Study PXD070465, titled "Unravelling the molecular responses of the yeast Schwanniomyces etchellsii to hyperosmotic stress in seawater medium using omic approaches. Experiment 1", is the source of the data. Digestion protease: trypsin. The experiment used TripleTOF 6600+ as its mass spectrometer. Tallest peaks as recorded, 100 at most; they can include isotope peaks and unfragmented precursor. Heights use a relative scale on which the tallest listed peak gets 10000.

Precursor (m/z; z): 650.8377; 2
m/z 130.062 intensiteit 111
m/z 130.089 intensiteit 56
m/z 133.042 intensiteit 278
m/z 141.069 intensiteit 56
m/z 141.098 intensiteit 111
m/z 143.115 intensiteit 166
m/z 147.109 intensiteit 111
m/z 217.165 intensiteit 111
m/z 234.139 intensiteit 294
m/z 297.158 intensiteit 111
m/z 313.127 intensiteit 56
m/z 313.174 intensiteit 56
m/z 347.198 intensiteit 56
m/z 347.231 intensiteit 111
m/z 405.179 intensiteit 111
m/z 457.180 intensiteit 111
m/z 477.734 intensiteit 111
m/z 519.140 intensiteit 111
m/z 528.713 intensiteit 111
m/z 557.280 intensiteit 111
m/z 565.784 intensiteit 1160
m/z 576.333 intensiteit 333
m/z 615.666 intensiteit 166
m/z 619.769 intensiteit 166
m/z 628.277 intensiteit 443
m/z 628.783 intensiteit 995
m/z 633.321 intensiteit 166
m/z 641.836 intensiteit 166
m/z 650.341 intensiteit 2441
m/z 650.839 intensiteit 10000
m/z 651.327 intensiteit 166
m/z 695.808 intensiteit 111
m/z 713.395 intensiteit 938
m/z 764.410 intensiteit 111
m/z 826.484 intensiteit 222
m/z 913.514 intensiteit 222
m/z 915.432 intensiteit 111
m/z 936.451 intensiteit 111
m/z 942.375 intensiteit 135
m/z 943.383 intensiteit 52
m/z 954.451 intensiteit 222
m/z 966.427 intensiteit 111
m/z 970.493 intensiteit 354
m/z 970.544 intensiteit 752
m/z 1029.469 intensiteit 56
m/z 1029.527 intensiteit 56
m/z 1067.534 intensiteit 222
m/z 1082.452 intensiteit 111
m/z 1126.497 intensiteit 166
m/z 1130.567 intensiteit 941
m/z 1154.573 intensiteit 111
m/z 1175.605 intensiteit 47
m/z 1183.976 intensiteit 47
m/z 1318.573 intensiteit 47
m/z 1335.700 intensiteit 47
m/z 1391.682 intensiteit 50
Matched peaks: 347.231 y3 +ISK, 576.333 y5 +TQ, 713.395 y6 +H, 826.484 y7 +I, 913.514 y8 +S, 970.544 y9 +G, 1130.567 y10 +C(+57.02), 565.784 y10^2, 954.451 b9, 477.734 b9^2, 1067.534 b10 +I, 1154.573 b11 +S, 130.089 y1-NH3, 557.280 y10-NH3^2, 457.180 b5-H2O, 936.451 b9-H2O, 641.836 precursor-H2O^2, 650.839 precursor^2, 133.042 immonium C(cam)
Candidates:
* GLC(+57.02)GSIHTQISK, high, 99%
PTMs: carbamidomethylation on C3
Share of listed intensity explained: 68%
Precursor neutral mass: 1299.661 Da
Order taken from the database: G1-L2, T8-Q9